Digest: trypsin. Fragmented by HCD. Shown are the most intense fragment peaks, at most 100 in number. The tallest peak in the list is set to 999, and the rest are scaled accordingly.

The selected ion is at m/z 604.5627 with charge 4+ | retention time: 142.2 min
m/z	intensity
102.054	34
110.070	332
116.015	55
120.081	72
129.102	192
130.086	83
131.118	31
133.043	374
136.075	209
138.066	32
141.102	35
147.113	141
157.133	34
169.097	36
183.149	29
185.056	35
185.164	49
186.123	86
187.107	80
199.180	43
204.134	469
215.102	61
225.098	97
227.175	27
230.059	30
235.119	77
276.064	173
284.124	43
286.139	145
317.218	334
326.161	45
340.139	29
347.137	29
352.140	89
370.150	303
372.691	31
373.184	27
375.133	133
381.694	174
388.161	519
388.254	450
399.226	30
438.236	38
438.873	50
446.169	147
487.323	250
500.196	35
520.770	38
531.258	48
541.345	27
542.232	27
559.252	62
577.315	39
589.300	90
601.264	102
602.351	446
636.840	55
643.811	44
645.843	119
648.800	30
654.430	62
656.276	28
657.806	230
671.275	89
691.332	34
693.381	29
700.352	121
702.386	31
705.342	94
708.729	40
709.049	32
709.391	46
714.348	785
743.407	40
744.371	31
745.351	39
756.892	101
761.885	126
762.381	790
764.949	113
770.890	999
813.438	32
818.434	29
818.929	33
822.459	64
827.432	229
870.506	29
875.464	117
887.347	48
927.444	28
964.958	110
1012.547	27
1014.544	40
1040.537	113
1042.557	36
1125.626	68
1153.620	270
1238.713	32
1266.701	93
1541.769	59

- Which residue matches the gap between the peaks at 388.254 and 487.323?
  That is a gap of 99.069, so it matches valine (V) (residue mass 99.068).

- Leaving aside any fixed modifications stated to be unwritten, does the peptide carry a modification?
  Yes. To be listed: carbamidomethylation on C16.

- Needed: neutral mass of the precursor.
  Multiplying (m/z − 1.00728) by 4 gives a neutral mass of 2414.222 Da.

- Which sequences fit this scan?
  YSHPGETDGTRLLLIC(cam)DVALGK
Confidence in the match: 99%

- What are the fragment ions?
  102.05 is imm(E) | 110.07 is imm(H) | 129.10 is y1-H2O | 130.09 is y1-NH3 | 133.04 is imm(C(cam)) | 136.08 is imm(Y) | 147.11 is y1 | 186.12 is y2-H2O | 187.11 is y2-NH3 | 199.18 is int(LL-CO) | 204.13 is y2 | 215.10 is int(DV) | 225.10 is int(SH) | 227.18 is int(LL) | 235.12 is int(HP) | 276.06 is int(C(cam)D) | 284.12 is int(PGE) | 286.14 is int(DVA) | 317.22 is y3 | 370.15 is b3-H2O | 372.69 is y7-H2O++ | 373.18 is y7-NH3++ | 375.13 is int(C(cam)DV) | 381.69 is y7++ | 388.16 is b3 | 388.25 is y4 | 399.23 is int(DVAL) | 438.24 is y8++ | 438.87 is b12+++ | 446.17 is int(C(cam)DVA) | 487.32 is y5 | 500.20 is int(PGETD) | 542.23 is b5 | 601.26 is b11++ | 602.35 is y6 | 648.80 is b12-H2O++ | 657.81 is b12++ | 671.28 is b6 | 705.34 is b13-H2O++ | 714.35 is b13++ | 744.37 is y7-H2O | 745.35 is y7-NH3 | 761.89 is b14-H2O++ | 762.38 is y7 | 764.95 is y14++ | 770.89 is b14++ | 818.43 is b15-H2O++ | 818.93 is b15-H2O++ M+1 | 822.46 is y15++ | 827.43 is b15++ | 875.46 is y8 | 887.35 is b8 | 964.96 is b17++ | 1014.54 is y19++